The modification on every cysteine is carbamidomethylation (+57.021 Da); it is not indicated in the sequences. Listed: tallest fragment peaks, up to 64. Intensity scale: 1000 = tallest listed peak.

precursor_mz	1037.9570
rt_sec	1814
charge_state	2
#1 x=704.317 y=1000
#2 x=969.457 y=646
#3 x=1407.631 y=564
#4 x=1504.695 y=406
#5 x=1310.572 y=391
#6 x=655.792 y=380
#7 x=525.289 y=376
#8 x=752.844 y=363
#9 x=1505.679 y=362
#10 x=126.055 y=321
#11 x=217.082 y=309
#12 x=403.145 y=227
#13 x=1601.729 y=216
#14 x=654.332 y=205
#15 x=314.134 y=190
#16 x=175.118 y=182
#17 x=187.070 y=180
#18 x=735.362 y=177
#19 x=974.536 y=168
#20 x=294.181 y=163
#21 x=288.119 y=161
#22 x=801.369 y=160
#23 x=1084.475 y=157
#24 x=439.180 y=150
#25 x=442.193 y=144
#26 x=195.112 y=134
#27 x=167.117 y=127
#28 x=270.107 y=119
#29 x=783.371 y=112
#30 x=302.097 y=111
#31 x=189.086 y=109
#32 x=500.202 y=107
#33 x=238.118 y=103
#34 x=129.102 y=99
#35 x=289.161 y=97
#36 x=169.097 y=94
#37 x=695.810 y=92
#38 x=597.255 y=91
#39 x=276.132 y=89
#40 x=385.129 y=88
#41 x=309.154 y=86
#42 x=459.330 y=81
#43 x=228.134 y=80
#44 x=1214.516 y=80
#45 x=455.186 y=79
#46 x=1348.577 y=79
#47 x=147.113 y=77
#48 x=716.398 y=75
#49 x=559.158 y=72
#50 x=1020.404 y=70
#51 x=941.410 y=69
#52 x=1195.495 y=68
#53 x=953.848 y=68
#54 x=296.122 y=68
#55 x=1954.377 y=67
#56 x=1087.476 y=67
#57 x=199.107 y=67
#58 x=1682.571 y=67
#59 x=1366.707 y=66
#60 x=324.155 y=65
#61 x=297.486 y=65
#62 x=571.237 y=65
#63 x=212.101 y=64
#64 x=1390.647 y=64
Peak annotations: 175.12 = y1 +R, 289.16 = y2 +N, 525.29 = y4 +HV, 654.33 = y5 +E, 783.37 = y6 +E, 969.46 = y7 +W, 1084.48 = y8 +D, 1310.57 = y10 +PE, 655.79 = y10 2+, 1407.63 = y11 +P, 704.32 = y11 2+, 1504.70 = y12 +P, 752.84 = y12 2+, 1601.73 = y13 +P, 801.37 = y13 2+, 217.08 = b2 +TD, 288.12 = b3 +A, 403.15 = b4 +D, 571.24 = b6 +AP, 695.81 = y11-NH3 2+, 270.11 = b3-H2O, 385.13 = b4-H2O, 189.09 = a2, 167.12 = internal-PP-CO, 169.10 = internal-AP, 187.07 = internal-DA, 195.11 = internal-PP, 302.10 = internal-DAD, 324.16 = internal-PPE, 439.18 = internal-PPED
Putative IDs:
- TDADAPPPPEDWEEHVNR, 0.99
PTMs: none; Monoisotopic mass: 2073.9028 Da; Measured neutral mass: 2073.899 Da; Order not shown by the fragments: T1-D2, P9-E10, H15-V16

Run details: Sample details: run type: standard. Which fragmentation method? HCD. Sample: chemically synthesised peptides.